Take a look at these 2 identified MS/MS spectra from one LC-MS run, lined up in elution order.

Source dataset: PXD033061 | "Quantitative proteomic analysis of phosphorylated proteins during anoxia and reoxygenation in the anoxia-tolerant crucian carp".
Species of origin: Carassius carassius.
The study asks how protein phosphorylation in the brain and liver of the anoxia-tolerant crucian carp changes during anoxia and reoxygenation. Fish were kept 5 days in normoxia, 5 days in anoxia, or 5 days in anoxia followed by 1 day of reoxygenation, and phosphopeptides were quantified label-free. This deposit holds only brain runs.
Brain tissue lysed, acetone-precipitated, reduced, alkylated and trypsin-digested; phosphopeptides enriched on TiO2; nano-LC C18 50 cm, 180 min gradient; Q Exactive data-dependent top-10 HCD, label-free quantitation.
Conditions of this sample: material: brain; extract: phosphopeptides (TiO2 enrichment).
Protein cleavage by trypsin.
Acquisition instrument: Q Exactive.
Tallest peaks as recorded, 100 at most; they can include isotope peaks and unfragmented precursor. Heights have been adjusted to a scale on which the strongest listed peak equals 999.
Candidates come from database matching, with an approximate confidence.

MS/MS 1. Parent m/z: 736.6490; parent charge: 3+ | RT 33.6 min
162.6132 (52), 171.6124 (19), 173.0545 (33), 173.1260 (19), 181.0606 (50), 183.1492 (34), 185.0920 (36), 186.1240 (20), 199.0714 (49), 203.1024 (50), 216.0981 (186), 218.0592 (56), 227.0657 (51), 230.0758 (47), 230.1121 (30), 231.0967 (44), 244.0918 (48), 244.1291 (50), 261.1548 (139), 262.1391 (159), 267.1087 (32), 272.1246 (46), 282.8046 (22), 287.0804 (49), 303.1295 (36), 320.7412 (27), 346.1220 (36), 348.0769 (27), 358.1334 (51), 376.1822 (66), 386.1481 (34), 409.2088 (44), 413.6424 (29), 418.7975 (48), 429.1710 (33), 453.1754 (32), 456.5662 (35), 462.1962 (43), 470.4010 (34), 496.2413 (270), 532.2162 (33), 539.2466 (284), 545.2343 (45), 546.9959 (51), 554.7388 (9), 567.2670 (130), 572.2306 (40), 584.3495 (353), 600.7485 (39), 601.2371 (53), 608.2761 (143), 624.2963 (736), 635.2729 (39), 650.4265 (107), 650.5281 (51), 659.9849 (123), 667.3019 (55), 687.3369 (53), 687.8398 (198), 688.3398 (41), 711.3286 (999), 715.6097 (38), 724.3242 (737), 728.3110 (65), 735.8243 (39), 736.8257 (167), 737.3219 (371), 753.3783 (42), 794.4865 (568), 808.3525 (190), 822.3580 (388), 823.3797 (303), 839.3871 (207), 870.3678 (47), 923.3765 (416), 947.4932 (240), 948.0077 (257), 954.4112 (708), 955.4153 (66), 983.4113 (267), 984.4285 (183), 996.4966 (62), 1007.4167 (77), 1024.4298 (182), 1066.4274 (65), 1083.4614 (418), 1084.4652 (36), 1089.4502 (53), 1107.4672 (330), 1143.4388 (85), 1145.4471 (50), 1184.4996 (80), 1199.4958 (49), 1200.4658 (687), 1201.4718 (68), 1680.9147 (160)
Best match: DNQIHEADTTEDQSGASFDK - very strong
Mods: none; Precursor error: +0.0 ppm
Assignments: 185.0920 -> int. TT-H2O; 203.1024 -> int. TT; 216.0981 -> int. QS; 230.0758 -> b2; 231.0967 -> int. TE; 244.0918 -> int. DQ; 244.1291 -> y2-H2O; 262.1391 -> y2; 267.1087 -> int. HE; 303.1295 -> int. SGAS; 346.1220 -> int. TED; 358.1334 -> b3; 409.2088 -> y3; 462.1962 -> b8²⁺; 496.2413 -> y4; 567.2670 -> y5; 608.2761 -> b5; 624.2963 -> y6; 711.3286 -> y7; 808.3525 -> b7; 822.3580 -> y8-NH3; 839.3871 -> y8; 923.3765 -> b8; 954.4112 -> y9; 955.4153 -> y9 M+1; 1024.4298 -> b9; 1066.4274 -> y10-NH3; 1083.4614 -> y10; 1084.4652 -> y10 M+1; 1107.4672 -> b10-H2O; 1184.4996 -> y11

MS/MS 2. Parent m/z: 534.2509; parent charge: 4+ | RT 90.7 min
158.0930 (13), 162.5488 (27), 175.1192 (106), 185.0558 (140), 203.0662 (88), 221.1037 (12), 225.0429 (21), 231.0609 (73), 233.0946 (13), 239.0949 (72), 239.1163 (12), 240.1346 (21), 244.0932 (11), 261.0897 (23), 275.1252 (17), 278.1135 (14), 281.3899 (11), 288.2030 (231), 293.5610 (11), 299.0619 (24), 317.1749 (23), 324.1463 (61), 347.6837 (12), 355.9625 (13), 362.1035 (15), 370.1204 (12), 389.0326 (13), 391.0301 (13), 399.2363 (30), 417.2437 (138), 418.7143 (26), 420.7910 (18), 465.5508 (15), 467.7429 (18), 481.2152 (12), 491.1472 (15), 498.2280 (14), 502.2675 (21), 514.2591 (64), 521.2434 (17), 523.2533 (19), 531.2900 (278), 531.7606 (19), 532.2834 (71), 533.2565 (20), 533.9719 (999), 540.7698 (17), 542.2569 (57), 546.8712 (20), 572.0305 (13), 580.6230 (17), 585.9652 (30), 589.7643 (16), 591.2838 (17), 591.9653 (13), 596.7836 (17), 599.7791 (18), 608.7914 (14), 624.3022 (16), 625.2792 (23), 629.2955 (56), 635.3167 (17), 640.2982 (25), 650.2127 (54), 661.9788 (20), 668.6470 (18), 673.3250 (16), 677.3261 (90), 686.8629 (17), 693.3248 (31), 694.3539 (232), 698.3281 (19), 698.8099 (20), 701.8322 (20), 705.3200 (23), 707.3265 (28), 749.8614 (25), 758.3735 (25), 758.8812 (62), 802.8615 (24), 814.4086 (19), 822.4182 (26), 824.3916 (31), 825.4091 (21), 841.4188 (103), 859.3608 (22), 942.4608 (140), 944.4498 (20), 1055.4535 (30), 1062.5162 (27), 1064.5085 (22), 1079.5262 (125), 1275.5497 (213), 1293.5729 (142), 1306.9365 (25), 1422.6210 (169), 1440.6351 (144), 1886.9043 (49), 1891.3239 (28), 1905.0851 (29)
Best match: DDMEKIWHHTFYNELR - very strong
Mods: none; Precursor error: +0.3 ppm
Assignments: 158.0930 -> y1-NH3; 175.1192 -> y1; 203.0662 -> a2; 231.0609 -> b2; 233.0946 -> int. ME-CO; 244.0932 -> int. NE; 261.0897 -> int. ME; 275.1252 -> int. HH; 278.1135 -> int. YN; 288.2030 -> y2; 324.1463 -> int. WH; 347.6837 -> y5²⁺; 362.1035 -> b3; 399.2363 -> y3-H2O; 417.2437 -> y3; 491.1472 -> b4; 502.2675 -> int. MEKI; 514.2591 -> y4-NH3; 531.2900 -> y4; 531.7606 -> y8-NH3²⁺; 599.7791 -> y9-H2O²⁺; 608.7914 -> y9²⁺; 635.3167 -> y14³⁺; 677.3261 -> y5-NH3; 693.3248 -> y10-NH3²⁺; 694.3539 -> y5; 701.8322 -> y10²⁺; 749.8614 -> y11-NH3²⁺; 758.3735 -> y11²⁺; 822.4182 -> y12²⁺; 824.3916 -> y6-NH3; 841.4188 -> y6; 859.3608 -> b13²⁺; 942.4608 -> y7; 1055.4535 -> b8; 1062.5162 -> y8-NH3; 1079.5262 -> y8; 1275.5497 -> b10-H2O; 1293.5729 -> b10; 1422.6210 -> b11-H2O; 1440.6351 -> b11; 1886.9043 -> y14-NH3